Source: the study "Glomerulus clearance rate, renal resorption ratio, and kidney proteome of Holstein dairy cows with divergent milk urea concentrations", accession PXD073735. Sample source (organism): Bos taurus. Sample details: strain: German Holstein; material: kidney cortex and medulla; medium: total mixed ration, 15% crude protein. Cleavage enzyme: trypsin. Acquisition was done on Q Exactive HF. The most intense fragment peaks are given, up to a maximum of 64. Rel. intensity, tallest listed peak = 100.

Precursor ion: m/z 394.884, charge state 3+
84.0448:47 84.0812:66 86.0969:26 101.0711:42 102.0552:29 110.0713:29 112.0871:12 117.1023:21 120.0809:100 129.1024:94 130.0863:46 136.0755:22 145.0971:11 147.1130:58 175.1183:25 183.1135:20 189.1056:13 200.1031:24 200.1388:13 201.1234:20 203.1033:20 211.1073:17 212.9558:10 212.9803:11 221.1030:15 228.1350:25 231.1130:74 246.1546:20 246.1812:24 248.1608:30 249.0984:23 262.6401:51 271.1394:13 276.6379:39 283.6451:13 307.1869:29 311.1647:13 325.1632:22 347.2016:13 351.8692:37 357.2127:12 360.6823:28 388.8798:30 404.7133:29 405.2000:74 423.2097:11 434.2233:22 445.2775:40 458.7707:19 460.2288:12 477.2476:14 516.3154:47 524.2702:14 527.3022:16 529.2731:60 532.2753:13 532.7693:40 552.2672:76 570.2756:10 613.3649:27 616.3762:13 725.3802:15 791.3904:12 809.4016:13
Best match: EHRFPAAQVK
Assignment confidence: 0.99
Modifications: none | Formula: C53H83N17O14 | Monoisotopic mass: 1181.6305 Da | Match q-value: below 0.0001 | Protein: Short-chain specific acyl-CoA dehydrogenase, mitochondrial (ACADS, Q3ZBF6) | Taxon: Bos taurus | Neutral mass: 1181.630 Da
What each peak is:
y1 147.1130
y2 246.1812
y4 445.2775
y5 516.3154
y6 613.3649
y6++ 307.1869
y8++ 458.7707
y9++ 527.3022
y9+++ 351.8692
b3 423.2097
b4 570.2756
b7 809.4016
b7++ 405.2000
y1-H2O 129.1024
y1-NH3 130.0863
y3-NH3 357.2127
b2-H2O 249.0984
b3-H2O++ 203.1033
b4-H2O 552.2672
b4-H2O++ 276.6379
b5-H2O++ 325.1632
b6-H2O++ 360.6823
b7-H2O 791.3904
b8-H2O++ 460.2288
a1 102.0552
precursor-H2O+++ 388.8798
internal-AQ 200.1031
internal-QV-CO 200.1388
internal-QV 228.1350
internal-AAQ 271.1394
imm E-H2O 84.0448
imm K-NH3 84.0812
imm Q 101.0711
imm H 110.0713
imm R-NH3 112.0871
imm F 120.0809